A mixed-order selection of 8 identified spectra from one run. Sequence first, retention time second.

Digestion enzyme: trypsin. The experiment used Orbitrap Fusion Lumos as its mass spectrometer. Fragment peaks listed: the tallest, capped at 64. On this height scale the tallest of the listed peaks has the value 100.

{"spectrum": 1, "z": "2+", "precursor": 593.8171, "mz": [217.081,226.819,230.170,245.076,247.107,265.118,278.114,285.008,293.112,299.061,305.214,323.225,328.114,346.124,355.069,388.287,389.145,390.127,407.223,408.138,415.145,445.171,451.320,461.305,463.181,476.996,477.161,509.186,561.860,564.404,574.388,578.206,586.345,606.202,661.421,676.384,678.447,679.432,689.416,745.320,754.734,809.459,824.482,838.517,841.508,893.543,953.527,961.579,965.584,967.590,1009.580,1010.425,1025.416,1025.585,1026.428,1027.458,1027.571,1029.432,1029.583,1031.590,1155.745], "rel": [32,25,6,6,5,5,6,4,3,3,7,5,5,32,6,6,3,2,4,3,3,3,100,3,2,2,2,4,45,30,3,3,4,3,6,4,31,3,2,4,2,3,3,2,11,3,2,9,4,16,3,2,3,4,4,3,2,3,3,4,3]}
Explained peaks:
451.320  y_1
346.124  b_3
217.081  b_2
678.447  y_3
564.404  y_2
841.508  y_4
305.214  cleaved tag
278.114  internal YN
245.076  internal DE
661.421  y_3-NH3
328.114  b_3-H2O
265.118  internal EY-CO
509.186  b_4
293.112  internal EY
824.482  y_4-NH3
606.202  b_5-NH3
408.138  internal DEY
390.127  internal DEY-H2O
953.527  y_5-NH3
Assignment: TDEYNIK(tmtpro), 98%
tR = 41.8 min

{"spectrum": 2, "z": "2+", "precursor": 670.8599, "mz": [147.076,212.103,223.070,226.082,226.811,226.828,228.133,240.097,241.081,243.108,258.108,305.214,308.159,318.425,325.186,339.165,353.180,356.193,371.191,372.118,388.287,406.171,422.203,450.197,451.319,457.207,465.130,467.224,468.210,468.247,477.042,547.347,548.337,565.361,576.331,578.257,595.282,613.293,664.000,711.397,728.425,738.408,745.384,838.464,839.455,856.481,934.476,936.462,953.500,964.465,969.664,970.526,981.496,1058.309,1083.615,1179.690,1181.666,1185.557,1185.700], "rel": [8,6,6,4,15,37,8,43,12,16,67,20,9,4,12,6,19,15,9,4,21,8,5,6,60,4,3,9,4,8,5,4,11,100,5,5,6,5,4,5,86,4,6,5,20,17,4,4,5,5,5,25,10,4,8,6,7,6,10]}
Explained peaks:
565.361  y_2
728.425  y_3
258.108  b_2
451.319  y_1
240.097  b_2-H2O
970.526  y_5
839.455  y_4-NH3
305.214  cleaved tag
353.180  b_3-H2O
856.481  y_4
243.108  internal NQ
356.193  internal QIN
241.081  b_2-NH3
548.337  y_2-NH3
467.224  b_4-H2O
371.191  b_3
1083.615  y_6
228.133  internal IN
406.171  internal NQY
595.282  b_5-H2O
953.500  y_5-NH3
711.397  y_3-NH3
613.293  b_5
468.210  b_4-NH3
547.347  y_2-H2O
Assignment: EQINQYNK(tmtpro), 99%
tR = 34.8 min

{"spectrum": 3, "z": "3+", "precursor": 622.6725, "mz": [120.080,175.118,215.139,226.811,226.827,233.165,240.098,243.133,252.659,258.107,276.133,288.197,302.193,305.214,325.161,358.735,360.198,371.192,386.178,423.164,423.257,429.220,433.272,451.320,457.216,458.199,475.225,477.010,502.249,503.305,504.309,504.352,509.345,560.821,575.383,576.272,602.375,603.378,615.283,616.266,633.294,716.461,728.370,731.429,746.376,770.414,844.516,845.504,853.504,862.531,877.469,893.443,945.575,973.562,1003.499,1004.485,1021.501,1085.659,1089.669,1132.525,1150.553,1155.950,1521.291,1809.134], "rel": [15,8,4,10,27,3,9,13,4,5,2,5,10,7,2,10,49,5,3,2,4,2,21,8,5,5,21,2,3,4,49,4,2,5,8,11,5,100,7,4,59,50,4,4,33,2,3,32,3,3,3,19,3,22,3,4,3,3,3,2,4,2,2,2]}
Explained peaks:
603.378  b_3
633.294  y_6
716.461  b_4
360.198  y_3
504.309  b_2
746.376  y_7
845.504  b_5
973.562  b_6
475.225  y_4
433.272  b_1
893.443  y_8
120.080  immonium F
243.133  internal LE
576.272  y_5
240.098  internal EQ-H2O
175.118  y_1
575.383  a_3
305.214  cleaved tag
615.283  y_6-H2O
458.199  y_4-NH3
258.107  internal EQ
457.216  y_4-H2O
371.192  internal LEQ
728.370  y_7-H2O
1004.485  y_9-NH3
1150.553  y_10
616.266  y_6-NH3
215.139  internal LE-CO
1021.501  y_9
1003.499  y_9-H2O
502.249  y_9-H2O++
276.133  internal QF
Assignment: (tmtpro)-QAVLEQFLGTN(deam)GQR, 99%
tR = 80.6 min

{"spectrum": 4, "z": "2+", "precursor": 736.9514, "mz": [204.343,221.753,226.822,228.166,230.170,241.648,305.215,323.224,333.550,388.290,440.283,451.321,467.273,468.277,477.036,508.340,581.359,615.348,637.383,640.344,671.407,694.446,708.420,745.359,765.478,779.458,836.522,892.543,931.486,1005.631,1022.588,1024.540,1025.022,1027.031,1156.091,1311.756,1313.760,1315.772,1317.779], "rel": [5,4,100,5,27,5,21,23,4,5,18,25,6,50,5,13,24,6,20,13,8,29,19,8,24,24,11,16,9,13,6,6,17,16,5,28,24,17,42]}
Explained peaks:
468.277  b_1
694.446  b_3
451.321  y_1
581.359  b_2
779.458  y_5
765.478  b_4
305.215  cleaved tag
637.383  y_3
708.420  y_4
440.283  a_1
892.543  y_6
1005.631  y_7
836.522  b_5
1022.588  b_7
Assignment: (tmtpro)-YLIAAGQ(deam)K(tmtpro), 98%
tR = 64.8 min

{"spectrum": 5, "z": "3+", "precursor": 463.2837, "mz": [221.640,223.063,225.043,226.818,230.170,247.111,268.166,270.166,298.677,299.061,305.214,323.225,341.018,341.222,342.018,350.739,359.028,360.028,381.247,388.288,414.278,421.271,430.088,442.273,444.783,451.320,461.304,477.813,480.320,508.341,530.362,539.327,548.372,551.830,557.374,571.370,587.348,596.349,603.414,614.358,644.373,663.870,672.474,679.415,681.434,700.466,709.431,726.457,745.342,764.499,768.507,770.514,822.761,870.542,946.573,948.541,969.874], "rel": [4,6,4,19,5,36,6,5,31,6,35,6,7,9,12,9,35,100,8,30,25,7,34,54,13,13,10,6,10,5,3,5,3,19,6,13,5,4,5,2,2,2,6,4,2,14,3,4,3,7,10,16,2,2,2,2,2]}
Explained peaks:
442.273  b_1
247.111  y_2
305.214  cleaved tag
298.677  b_3++
414.278  a_1
700.466  internal PGLK(tmtpro)
571.370  b_5++
268.166  internal PGL
539.327  b_2
270.166  b_2++
603.414  internal GLK(tmtpro)
596.349  b_3
679.415  y_3
221.640  b_1++
709.431  b_4
946.573  y_6
681.434  a_4
Assignment: (tmtpro)-HPGLK(tmtpro)PM, 85%; something else, 15%
tR = 47.8 min

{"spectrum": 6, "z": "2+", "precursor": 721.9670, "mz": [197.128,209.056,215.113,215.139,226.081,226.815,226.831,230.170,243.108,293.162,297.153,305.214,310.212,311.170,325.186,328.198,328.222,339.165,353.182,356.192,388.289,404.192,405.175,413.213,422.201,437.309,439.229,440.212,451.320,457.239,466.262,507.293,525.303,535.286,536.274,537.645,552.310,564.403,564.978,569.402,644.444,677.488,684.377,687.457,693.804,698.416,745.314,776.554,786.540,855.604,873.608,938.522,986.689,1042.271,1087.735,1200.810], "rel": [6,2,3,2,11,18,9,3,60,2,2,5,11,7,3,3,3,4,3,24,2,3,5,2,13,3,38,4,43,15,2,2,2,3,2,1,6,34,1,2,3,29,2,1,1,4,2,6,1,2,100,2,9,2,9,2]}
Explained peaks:
873.608  y_5
243.108  b_2
451.320  y_1
439.229  b_4-H2O
564.403  y_2
677.488  y_3
356.192  b_3
457.239  b_4
310.212  internal LPV
226.081  b_2-NH3
1087.735  y_7
986.689  y_6
197.128  internal PV
776.554  y_4
552.310  b_5-H2O
305.214  cleaved tag
440.212  b_4-NH3
339.165  b_3-NH3
328.222  internal ITL
215.113  a_2
328.198  a_3
437.309  y_5++
215.139  internal IT
1200.810  y_8
Assignment: NQITLPVILK(tmtpro), 99%
tR = 82.0 min

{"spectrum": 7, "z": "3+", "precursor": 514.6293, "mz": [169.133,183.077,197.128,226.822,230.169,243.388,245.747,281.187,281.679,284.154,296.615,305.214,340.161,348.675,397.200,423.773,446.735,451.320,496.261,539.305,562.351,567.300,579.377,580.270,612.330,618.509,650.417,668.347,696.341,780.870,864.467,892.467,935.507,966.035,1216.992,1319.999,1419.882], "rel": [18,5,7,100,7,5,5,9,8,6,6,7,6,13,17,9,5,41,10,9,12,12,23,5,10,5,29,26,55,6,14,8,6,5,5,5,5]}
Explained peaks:
696.341  b_7
451.320  y_1
650.417  y_3
668.347  a_7
579.377  y_2
169.133  internal PV-CO
397.200  b_8++
864.467  a_9
348.675  b_7++
567.300  b_6
562.351  y_2-NH3
496.261  b_5
539.305  a_6
423.773  y_5++
281.679  y_2-NH3++
892.467  b_9
305.214  cleaved tag
197.128  internal PV
340.161  b_7-NH3++
284.154  b_6++
580.270  internal PGQAEP
446.735  b_9++
Assignment: GRPGQAEPVAQK(tmtpro), 99%
tR = 29.0 min

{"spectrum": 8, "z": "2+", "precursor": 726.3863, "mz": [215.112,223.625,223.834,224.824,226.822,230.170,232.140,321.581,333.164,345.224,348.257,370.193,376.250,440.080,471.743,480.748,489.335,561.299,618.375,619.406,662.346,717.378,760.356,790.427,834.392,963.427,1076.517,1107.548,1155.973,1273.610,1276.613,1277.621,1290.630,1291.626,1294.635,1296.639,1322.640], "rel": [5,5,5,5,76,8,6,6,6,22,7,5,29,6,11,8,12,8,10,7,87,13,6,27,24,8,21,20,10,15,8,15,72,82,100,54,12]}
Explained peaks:
662.346  y_6
376.250  b_1
790.427  b_5
834.392  y_8
345.224  y_3
1076.517  y_10
1107.548  b_8
717.378  precursor-H2O++
489.335  b_2
618.375  b_3
963.427  y_9
561.299  y_5
348.257  a_1
232.140  y_2
215.112  y_2-NH3
Assignment: (tmtpro)-ALEGDTSEIGR, 99%
tR = 48.1 min